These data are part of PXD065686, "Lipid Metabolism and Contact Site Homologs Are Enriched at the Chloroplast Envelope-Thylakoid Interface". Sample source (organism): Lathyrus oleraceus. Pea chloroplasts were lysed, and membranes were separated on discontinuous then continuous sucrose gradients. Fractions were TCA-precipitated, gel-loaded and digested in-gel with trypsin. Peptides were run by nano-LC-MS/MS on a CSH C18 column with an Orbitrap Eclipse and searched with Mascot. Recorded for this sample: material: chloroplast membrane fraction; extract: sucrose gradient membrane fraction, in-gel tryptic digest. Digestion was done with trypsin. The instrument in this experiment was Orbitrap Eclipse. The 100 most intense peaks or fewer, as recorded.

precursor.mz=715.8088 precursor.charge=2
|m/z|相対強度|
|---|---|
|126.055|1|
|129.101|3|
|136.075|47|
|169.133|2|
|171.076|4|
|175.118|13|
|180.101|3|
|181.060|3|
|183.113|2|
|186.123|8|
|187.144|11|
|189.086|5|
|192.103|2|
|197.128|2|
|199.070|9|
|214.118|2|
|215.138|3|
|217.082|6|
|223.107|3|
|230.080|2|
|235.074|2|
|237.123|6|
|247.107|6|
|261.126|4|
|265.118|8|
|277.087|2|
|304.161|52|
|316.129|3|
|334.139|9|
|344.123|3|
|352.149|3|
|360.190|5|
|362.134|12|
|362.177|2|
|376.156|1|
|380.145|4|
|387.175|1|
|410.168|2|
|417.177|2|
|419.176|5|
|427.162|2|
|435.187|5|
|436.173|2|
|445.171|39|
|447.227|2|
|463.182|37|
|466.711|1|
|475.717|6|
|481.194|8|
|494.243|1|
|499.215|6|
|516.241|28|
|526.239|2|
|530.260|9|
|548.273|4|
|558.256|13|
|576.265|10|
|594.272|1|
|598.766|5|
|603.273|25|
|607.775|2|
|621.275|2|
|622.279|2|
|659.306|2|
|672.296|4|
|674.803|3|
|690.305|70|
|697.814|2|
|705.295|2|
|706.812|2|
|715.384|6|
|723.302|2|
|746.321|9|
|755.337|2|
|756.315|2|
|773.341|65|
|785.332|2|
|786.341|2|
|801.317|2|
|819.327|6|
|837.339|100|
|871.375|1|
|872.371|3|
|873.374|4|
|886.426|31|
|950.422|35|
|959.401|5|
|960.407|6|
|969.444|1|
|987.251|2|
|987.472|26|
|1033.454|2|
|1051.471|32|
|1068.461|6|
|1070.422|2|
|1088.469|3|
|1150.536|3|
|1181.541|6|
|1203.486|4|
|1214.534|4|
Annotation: 175.118 (y1); 304.161 (y2); 516.241 (y4); 603.273 (y5); 690.305 (y6); 837.339 (y7); 419.176 (y7^2+); 950.422 (y8); 475.717 (y8^2+); 1051.471 (y9); 526.239 (y9^2+); 1214.534 (y10); 607.775 (y10^2+); 217.082 (b2); 380.145 (b3); 481.194 (b4); 594.272 (b5); 499.215 (y4-17); 672.296 (y6-18); 773.341 (y7-64); 819.327 (y7-18); 387.175 (y7-64^2+); 410.168 (y7-18^2+); 886.426 (y8-64); 466.711 (y8-18^2+); 987.472 (y9-64); 1033.454 (y9-18); 494.243 (y9-64^2+); 1150.536 (y10-64); 598.766 (y10-18^2+); 199.070 (b2-18); 362.134 (b3-18); 463.182 (b4-18); 576.265 (b5-18); 723.302 (b6-18); 189.086 (a2); 352.149 (a3); 187.144 (TI-28 internal); 197.128 (TI-18 internal); 215.138 (TI internal); 235.074 (M[+15.9949]S internal); 237.123 (YT-28 internal); 247.107 (YT-18 internal); 261.126 (IM[+15.9949] internal); 265.118 (YT internal); 136.075 (Imm-Y)
Call: ESYTIM[+15.9949]SSPDER
Certainty: almost certain, 99%
Could also be: none found
PTMs: oxidation on M6; Precursor error: -0.1 ppm; Share of listed intensity explained: 77%; Bond coverage: 9 of 11; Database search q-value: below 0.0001; Precursor neutral mass: 1429.603 Da; Order not shown by the fragments: E1-S2, P9-D10